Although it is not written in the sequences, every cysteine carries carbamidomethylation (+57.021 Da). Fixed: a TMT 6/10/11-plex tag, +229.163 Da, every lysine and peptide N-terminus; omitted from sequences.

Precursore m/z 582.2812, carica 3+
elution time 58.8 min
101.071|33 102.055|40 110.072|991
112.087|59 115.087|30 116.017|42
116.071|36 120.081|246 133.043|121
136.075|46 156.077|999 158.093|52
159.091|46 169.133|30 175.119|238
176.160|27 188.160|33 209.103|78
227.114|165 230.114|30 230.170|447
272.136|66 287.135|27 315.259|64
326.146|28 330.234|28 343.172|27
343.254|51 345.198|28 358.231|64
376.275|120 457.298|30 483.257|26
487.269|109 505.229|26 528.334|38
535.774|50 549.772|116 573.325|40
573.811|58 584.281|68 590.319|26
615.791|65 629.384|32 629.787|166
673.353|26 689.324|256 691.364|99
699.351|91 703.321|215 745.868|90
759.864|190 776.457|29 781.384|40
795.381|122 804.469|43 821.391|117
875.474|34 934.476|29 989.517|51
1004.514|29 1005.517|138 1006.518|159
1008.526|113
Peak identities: {"101.071": "immonium Q", "102.055": "immonium E", "110.072": "immonium H", "112.087": "immonium R-NH3", "120.081": "immonium F", "133.043": "immonium C(cam)", "156.077": "y1", "209.103": "y2-H2O", "227.114": "y2", "230.170": "tag ion", "272.136": "internal DR", "330.234": "a1", "358.231": "b1", "487.269": "b2", "549.772": "b7++", "629.787": "b8++", "699.351": "b4", "703.321": "b9++", "759.864": "b10++", "795.381": "b11++"}
Proposed peptide: QEPDRNECFLAH
Posterior probability: 99%
PTMs: only the fixed ones
Theoretical neutral mass: 1743.8202 Da
Matched intensity: 62%
Cleavages seen: 8 of 11
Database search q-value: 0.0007
Protein match: Albumin (ALB, P49822)
Precursor neutral mass: 1743.822 Da
Termini: one end was not made by the enzyme

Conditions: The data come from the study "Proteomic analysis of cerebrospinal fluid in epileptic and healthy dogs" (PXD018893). The biological material was derived from Canis lupus familiaris. CSF proteins (35 µg) reduced, alkylated, acetone-precipitated, trypsin-digested, TMT sixplex labelled with pooled internal standard; nanoLC on 50 cm PepMap C18, 120 min gradient, Q Exactive Plus positive mode DDA Top8 with HCD. Conditions of this sample: material: cerebrospinal fluid. The sample was digested using trypsin. Acquired on Q Exactive Plus.